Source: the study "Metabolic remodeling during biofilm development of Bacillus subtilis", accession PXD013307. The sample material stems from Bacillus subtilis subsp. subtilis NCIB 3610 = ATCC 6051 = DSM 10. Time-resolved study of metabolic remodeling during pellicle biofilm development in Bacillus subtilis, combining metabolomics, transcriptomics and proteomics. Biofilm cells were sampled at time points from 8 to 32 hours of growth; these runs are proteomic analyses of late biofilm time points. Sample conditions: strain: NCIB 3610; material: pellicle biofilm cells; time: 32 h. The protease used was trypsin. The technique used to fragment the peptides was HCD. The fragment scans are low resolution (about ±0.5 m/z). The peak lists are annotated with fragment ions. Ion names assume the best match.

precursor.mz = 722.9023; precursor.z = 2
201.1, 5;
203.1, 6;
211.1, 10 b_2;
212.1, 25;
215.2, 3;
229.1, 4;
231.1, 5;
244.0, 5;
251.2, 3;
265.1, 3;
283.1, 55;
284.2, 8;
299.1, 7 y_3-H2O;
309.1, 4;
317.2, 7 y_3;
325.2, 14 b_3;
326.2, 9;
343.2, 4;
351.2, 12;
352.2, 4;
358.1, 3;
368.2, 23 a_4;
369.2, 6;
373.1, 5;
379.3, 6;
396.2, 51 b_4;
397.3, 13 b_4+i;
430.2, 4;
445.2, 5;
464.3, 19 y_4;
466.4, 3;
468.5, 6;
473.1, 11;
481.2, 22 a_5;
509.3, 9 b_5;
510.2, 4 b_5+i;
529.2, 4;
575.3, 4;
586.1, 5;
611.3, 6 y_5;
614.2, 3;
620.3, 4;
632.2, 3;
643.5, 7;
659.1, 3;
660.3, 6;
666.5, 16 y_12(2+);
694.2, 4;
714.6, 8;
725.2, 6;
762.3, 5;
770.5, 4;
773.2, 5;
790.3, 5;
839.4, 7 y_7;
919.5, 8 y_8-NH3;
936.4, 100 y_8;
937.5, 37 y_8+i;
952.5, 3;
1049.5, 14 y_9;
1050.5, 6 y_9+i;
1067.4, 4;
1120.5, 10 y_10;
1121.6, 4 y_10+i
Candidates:
- LPNALPNNFFGIK (99%)
Modifications: none | Monoisotopic mass: 1443.7874 Da | Precursor error: +1.8 ppm | Explained intensity: 57% | Species: Bacillus subtilis | Neutral mass: 1443.790 Da | Residues whose order the peaks leave open: G11-K13